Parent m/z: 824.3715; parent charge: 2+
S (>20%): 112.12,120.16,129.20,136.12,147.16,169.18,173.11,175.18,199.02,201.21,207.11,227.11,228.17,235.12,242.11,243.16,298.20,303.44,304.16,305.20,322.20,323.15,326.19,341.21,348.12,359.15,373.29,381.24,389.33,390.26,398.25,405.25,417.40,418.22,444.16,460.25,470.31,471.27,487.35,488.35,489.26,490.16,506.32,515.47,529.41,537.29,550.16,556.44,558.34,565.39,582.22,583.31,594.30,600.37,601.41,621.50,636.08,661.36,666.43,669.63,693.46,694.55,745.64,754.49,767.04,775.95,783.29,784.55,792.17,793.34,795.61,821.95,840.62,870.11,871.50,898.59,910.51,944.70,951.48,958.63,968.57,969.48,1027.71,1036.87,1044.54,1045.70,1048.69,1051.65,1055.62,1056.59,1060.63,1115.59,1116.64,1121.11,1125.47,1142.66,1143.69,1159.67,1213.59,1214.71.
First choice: SFSLASSSNS[+79.9663]PISQR
Confidence in the match: highly likely, 95%
Next best: nothing close
PTMs: phosphorylation on S10 | Calculated mass: 1646.7301 Da | Mass error: -1.0 ppm | From protein: Oxysterol-binding protein-related protein 11 (OSBPL11, Q9BXB4) | Taxon: Homo sapiens | Precursor neutral mass: 1646.728 Da | Order not shown by the fragments: S1-F2, S8-S10, P11-I12, S13-Q14
Peaks accounted for:
y1: 175.18
y3: 390.26
y5: 600.37
y8: 968.57
y9: 1055.62
y10: 1142.66
y11: 1213.59
b2: 235.12
b3: 322.20
b5: 506.32
y8-NH3: 951.48
y10-H3PO4: 1044.54
y10-NH3: 1125.47
y11-H3PO4: 1115.59
y11-H3PO4 2+: 558.34
b3-H2O: 304.16
a2: 207.11
a6: 565.39
Imm-F: 120.16

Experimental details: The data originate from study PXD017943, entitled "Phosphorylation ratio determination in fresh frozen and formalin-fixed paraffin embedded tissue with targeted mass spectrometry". organism=Homo sapiens. Sample conditions: material: fresh frozen brain tissue; clinical group: glioblastoma multiforme. The experiment used Orbitrap Fusion Lumos as its mass spectrometer. The fragment scans are low resolution (about ±0.5 m/z).